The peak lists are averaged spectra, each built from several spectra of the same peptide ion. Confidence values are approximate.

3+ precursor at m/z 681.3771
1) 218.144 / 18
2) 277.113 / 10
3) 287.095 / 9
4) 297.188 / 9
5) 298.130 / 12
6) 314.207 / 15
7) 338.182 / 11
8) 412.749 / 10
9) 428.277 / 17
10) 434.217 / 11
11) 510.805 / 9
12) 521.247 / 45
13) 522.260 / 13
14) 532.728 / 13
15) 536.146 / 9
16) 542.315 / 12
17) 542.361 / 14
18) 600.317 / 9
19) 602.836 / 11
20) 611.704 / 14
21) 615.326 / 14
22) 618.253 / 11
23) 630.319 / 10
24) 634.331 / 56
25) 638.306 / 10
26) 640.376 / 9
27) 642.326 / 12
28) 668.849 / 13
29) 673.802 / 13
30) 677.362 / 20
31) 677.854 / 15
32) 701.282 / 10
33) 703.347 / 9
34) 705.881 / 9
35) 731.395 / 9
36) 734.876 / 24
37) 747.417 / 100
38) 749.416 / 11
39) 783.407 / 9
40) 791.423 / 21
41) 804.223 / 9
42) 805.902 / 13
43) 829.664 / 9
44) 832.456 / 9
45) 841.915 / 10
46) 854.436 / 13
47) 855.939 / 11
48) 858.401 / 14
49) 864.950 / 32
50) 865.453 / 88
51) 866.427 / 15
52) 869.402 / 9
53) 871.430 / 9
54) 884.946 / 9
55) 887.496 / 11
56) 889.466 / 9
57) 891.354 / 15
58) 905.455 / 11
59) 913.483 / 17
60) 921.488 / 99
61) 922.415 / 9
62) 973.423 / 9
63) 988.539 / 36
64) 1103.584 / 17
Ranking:
#1 SILFIDHIDQILLSESAK (prob. 0.99)
Calculated mass: 2041.1096 Da
Intensity explained: 49%
Bonds covered: 12 of 17
Annotated peaks:
1) 218.144 / 18 = y2
2) 277.113 / 10 = ?
3) 287.095 / 9 = ?
4) 297.188 / 9 = ?
5) 298.130 / 12 = ?
6) 314.207 / 15 = b3
7) 338.182 / 11 = ?
8) 412.749 / 10 = ?
9) 428.277 / 17 = ?
10) 434.217 / 11 = y4
11) 510.805 / 9 = ?
12) 521.247 / 45 = y5
13) 522.260 / 13 = y5 isotope
14) 532.728 / 13 = ?
15) 536.146 / 9 = ?
16) 542.315 / 12 = ?
17) 542.361 / 14 = ?
18) 600.317 / 9 = y11-17(2+)
19) 602.836 / 11 = ?
20) 611.704 / 14 = ?
21) 615.326 / 14 = ?
22) 618.253 / 11 = ?
23) 630.319 / 10 = ?
24) 634.331 / 56 = y6
25) 638.306 / 10 = ?
26) 640.376 / 9 = ?
27) 642.326 / 12 = ?
28) 668.849 / 13 = y12-17(2+)
29) 673.802 / 13 = ?
30) 677.362 / 20 = y12(2+)
31) 677.854 / 15 = y12(2+) isotope
32) 701.282 / 10 = ?
33) 703.347 / 9 = ?
34) 705.881 / 9 = ?
35) 731.395 / 9 = ?
36) 734.876 / 24 = y13(2+)
37) 747.417 / 100 = y7
38) 749.416 / 11 = ?
39) 783.407 / 9 = ?
40) 791.423 / 21 = y14(2+)
41) 804.223 / 9 = ?
42) 805.902 / 13 = ?
43) 829.664 / 9 = ?
44) 832.456 / 9 = ?
45) 841.915 / 10 = ?
46) 854.436 / 13 = ?
47) 855.939 / 11 = y15-18(2+)
48) 858.401 / 14 = ?
49) 864.950 / 32 = y15(2+)
50) 865.453 / 88 = ?
51) 866.427 / 15 = ?
52) 869.402 / 9 = ?
53) 871.430 / 9 = ?
54) 884.946 / 9 = ?
55) 887.496 / 11 = ?
56) 889.466 / 9 = ?
57) 891.354 / 15 = ?
58) 905.455 / 11 = ?
59) 913.483 / 17 = ?
60) 921.488 / 99 = y16(2+)
61) 922.415 / 9 = ?
62) 973.423 / 9 = ?
63) 988.539 / 36 = y9
64) 1103.584 / 17 = y10

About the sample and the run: The origin of the sample is Zea mays. The experiment used CID for fragmentation.